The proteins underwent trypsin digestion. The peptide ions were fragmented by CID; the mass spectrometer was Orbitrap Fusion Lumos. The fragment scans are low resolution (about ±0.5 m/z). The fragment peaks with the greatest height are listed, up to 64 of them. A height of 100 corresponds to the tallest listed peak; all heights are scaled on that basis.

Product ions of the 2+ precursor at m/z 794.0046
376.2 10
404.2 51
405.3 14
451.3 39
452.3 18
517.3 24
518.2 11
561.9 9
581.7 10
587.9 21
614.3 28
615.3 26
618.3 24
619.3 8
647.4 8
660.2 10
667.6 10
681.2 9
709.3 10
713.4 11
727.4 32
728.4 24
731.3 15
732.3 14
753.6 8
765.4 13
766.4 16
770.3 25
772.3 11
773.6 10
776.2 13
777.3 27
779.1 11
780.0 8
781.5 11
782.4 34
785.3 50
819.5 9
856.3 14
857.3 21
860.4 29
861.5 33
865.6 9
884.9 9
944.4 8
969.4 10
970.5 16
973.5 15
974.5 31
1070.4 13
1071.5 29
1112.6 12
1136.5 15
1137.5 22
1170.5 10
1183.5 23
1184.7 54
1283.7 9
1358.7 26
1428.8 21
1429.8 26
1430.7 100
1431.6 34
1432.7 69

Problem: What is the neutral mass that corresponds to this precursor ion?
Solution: 1585.995 Da. Working: subtract the proton mass 1.00728 from the m/z, then multiply by 2.

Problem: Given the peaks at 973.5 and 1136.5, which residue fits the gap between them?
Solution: Observed 163.0, residue mass 163.1, matched to tyrosine (Y).

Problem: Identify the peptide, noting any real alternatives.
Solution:
#1 [TMTpro]-VLTLELYK[TMTpro] [almost certain, 99%]

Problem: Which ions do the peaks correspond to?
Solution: a1 = 376.2, b1 = 404.2, b1 iso1 = 405.3, y1 = 451.3, b2 = 517.3, b2 iso1 = 518.2, y2 = 614.3, b3 = 618.3, b3 iso1 = 619.3, y3-H2O = 709.3, b4-H2O = 713.4, y3 = 727.4, b4 = 731.3, prec-H2O^2 = 785.3, y4 = 856.3, b5 = 860.4, y5 = 969.4, b6 = 973.5, y6 = 1070.4, b7 = 1136.5, y7 = 1183.5

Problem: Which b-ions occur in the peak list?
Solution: b1, b2, b3, b4, b5, b6 and b7.

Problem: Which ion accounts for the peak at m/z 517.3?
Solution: Ion b2 is the peak at m/z 517.3: the first 2 residues (VL), charge 1+.

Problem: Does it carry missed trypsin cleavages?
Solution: Zero.